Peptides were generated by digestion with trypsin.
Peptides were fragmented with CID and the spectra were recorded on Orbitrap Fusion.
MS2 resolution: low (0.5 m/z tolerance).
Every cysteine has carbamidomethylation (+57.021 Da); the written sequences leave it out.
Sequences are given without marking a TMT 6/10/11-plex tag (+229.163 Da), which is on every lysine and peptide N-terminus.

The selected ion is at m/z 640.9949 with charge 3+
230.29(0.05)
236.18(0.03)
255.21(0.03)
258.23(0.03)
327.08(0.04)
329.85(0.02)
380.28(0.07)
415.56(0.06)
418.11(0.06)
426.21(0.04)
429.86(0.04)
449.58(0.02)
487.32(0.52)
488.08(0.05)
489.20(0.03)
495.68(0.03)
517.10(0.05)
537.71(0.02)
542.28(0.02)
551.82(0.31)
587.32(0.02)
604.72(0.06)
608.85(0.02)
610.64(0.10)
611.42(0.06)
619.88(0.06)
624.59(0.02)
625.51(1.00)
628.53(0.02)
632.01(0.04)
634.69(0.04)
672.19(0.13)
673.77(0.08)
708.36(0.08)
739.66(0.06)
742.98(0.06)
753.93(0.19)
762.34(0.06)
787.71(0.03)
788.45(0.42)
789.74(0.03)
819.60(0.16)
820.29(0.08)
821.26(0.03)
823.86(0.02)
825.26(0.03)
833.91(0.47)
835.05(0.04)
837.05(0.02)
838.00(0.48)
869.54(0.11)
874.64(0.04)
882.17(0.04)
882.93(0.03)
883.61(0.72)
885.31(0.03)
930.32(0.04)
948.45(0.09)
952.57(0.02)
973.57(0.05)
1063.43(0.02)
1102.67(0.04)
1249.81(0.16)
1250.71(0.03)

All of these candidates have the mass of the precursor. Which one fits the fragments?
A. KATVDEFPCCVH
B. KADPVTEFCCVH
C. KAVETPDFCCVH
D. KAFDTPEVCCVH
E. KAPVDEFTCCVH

Result: A, KATVDEFPCCVH. The counts of b and y ions that match are 21 for A, 11 for B, 10 for C, 10 for D and 10 for E.

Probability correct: 0.99
Assignments: {"y2 +VH": 255.21, "y5 +PCC": 672.19, "y6 +F": 819.60, "y7 +E": 948.45, "y8 +D": 1063.43, "b5": 973.57, "b5 2+": 487.32, "b6 +E": 1102.67, "b6 2+": 551.82, "b7 +F": 1249.81, "b7 2+": 625.51, "b9 2+ +PC": 753.93, "b10 2+ +C": 833.91, "b11 2+ +V": 883.61, "b7 M+1": 1250.71}